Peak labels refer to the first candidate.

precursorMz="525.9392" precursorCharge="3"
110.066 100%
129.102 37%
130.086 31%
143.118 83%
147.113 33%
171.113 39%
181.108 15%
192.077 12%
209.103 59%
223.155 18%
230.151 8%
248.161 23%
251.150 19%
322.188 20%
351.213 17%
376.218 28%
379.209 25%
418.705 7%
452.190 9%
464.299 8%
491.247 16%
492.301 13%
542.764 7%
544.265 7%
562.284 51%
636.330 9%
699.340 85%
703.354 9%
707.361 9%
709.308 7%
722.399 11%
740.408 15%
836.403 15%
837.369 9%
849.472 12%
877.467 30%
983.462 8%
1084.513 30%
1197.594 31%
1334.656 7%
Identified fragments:
ion	m/z
y1 +K	147.113
y2 +T	248.161
y4 +GA	376.218
y5 +D	491.247
y6 +A	562.284
y7 +H	699.340
y8 +H	836.403
y8(2+)	418.705
y9 +F	983.462
y10 +T	1084.513
y10(2+)	542.764
y11 +I	1197.594
y12 +H	1334.656
y13(2+) +A	703.354
b2 +GI	171.113
b4 +AH	379.209
b7 +ITF	740.408
b8 +H	877.467
y1-H2O	129.102
y1-NH3	130.086
y2-H2O	230.151
b7-H2O	722.399
a2	143.118
a4	351.213
a8	849.472
int. AH-CO	181.108
int. AH	209.103
int. HI-CO	223.155
int. HI	251.150
int. IAH	322.188
Sequence: GIAHITFHHADGATK (secure)
PTMs: none; Elemental formula: C70H106N22O20; Precursor error: +0.3 ppm; Explained intensity: 81%; Backbone bonds with an ion: 12 of 14; Protein: RRM domain-containing protein (SMACR_02477, A0A8S8ZGJ9); Measured neutral mass: 1574.796 Da; Residues the ladder does not order: G1-I2, G12-A13

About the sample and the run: The material is from Sordaria macrospora. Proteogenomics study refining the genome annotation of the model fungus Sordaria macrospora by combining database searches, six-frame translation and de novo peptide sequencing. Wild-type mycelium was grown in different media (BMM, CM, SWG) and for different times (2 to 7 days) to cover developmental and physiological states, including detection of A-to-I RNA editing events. Sample details: strain: R19027 (wild type); genotype: wild type; genome: PRJNA391581; material: mycelium; time: 7 days; medium: BMM liquid medium; method: trypsin digestion, pH 8. Proteins were digested with trypsin.